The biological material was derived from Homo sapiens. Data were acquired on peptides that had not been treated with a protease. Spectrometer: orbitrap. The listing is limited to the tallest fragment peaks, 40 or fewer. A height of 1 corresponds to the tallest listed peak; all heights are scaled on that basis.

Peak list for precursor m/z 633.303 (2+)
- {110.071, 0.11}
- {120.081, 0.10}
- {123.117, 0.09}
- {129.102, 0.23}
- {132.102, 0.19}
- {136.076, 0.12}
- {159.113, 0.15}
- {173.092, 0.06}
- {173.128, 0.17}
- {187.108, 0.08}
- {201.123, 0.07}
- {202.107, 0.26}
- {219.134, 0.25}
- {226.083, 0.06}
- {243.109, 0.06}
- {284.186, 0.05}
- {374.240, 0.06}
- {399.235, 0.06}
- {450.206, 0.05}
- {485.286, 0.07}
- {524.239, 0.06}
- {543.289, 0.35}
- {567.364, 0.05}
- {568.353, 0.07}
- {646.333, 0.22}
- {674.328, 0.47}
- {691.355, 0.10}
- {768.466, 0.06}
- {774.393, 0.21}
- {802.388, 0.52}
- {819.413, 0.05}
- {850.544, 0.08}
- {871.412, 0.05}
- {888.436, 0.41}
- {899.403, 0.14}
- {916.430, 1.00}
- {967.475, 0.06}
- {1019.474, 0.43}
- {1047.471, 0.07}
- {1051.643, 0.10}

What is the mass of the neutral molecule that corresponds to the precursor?
First m/z − 1.00728, then × 2: 1264.591 Da.

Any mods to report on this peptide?
No, nothing to report.

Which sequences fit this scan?
RLESGMQNMSI
Assignment confidence: 0.99

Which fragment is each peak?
{"y1 +I": 132.10, "y2 +S": 219.13, "b3 +RLE": 399.24, "b5 +SG": 543.29, "b6 +M": 674.33, "b7 +Q": 802.39, "b8 +N": 916.43, "b9 +M": 1047.47, "b9(2+)": 524.24, "y2-H2O": 201.12, "b8-NH3": 899.40, "b8-NH3(2+)": 450.21, "a6": 646.33, "a7": 774.39, "a8": 888.44, "a9": 1019.47, "internal-QN": 243.11}